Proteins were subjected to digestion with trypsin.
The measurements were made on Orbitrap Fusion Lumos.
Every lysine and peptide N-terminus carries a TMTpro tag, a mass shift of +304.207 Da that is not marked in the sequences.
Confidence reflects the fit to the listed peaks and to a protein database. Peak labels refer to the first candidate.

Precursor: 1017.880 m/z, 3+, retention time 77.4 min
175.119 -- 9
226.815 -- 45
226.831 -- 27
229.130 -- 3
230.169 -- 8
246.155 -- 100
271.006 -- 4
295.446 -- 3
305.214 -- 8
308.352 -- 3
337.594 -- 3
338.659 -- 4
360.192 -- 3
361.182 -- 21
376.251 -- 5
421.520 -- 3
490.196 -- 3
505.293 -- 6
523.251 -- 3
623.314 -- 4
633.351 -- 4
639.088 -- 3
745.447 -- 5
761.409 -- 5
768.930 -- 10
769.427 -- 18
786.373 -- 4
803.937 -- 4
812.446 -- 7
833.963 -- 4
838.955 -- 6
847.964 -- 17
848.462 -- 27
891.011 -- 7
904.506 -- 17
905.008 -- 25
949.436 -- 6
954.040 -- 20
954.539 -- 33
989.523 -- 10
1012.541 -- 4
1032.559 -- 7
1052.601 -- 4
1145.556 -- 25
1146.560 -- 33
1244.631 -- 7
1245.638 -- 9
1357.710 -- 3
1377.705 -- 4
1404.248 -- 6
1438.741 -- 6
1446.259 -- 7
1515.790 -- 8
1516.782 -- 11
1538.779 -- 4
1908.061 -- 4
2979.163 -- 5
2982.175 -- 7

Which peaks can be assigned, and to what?
175.119: y1 | 246.155: y2 | 361.182: y3 | 623.314: y5 | 786.373: y6 | 949.436: y7 | 1145.556: y9 | 1244.631: y10 | 1357.710: y11 | 1515.790: y13 | 376.251: b1 | 505.293: b2 | 633.351: b3 | 761.409: b4 | 989.523: b6 | 768.930: b8++ | 812.446: b9++ | 847.964: b10++ | 904.506: b11++ | 954.040: b12++ | 229.130: y2-NH3 | 803.937: b9-NH3++ | 838.955: b10-H2O++ | 360.192: internal PVY | 490.196: internal YYY | 523.251: internal PVYY | 305.214: whole tag | 848.462: b10++ 13C | 905.008: b11++ 13C | 954.539: b12++ 13C | 1146.560: y9 13C | 1245.638: y10 13C | 1516.782: y13 13C

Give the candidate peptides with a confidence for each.
AEQQLDKDSAIVPVYYYVN(+0.98)AR
Certainty: 99%

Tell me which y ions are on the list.
y1, y2, y3, y5, y6, y7, y9, y10, y11 and y13.